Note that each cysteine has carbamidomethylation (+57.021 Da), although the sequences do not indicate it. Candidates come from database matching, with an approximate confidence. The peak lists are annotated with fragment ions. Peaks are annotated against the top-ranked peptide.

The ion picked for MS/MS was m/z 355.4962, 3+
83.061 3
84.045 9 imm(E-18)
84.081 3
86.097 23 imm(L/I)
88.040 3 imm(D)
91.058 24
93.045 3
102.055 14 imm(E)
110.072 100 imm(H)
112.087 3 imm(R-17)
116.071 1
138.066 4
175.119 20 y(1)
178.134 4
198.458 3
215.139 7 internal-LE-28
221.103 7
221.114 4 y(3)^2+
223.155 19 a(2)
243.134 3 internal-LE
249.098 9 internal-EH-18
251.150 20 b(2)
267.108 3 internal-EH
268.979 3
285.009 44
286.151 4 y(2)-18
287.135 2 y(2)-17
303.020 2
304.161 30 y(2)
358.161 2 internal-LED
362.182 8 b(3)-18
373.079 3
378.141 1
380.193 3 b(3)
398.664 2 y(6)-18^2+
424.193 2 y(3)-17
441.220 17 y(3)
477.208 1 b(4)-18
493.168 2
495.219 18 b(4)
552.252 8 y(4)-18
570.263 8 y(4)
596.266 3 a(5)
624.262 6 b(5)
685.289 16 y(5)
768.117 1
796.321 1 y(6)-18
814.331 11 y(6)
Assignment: HLEDEHER 0.99
Mods: none | Chemical formula: C43H65N15O17 | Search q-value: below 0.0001 | Protein match: ATP synthase F1 subunit epsilon (G4VN13) | Organism: Schistosoma mansoni

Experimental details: The specimen is from Schistosoma mansoni. Experimental condition: material: esophageal fragment; time: adult, 45 days after mouse infection. The sample was digested using trypsin.